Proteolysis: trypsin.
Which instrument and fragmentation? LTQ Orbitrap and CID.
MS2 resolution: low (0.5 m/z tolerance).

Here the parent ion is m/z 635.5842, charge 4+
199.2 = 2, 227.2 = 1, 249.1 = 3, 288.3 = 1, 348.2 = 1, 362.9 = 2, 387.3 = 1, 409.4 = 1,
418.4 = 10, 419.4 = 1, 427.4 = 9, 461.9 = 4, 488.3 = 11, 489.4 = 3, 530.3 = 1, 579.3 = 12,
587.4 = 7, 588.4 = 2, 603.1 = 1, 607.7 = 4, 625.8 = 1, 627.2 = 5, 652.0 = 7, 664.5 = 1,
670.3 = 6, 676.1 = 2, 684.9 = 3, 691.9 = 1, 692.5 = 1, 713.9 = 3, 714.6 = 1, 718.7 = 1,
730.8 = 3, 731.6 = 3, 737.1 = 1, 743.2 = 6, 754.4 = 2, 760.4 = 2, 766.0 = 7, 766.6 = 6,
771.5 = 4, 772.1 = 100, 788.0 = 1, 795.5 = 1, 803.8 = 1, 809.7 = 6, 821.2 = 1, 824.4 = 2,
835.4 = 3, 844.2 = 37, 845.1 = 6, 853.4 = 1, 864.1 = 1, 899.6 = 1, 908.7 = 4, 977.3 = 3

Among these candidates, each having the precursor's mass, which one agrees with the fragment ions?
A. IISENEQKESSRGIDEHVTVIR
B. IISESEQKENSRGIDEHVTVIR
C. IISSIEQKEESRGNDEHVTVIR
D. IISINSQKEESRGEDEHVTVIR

Candidate C.

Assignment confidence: secure
Explained peaks: 418.4 -> y7-H2O++, 427.4 -> y7++, 488.3 -> y4, 489.4 -> y4 isotope, 579.3 -> b10++, 587.4 -> y5, 588.4 -> y5 isotope, 713.9 -> y18+++, 771.5 -> b7, 772.1 -> y20+++, 844.2 -> b15++, 908.7 -> b16++, 977.3 -> b17++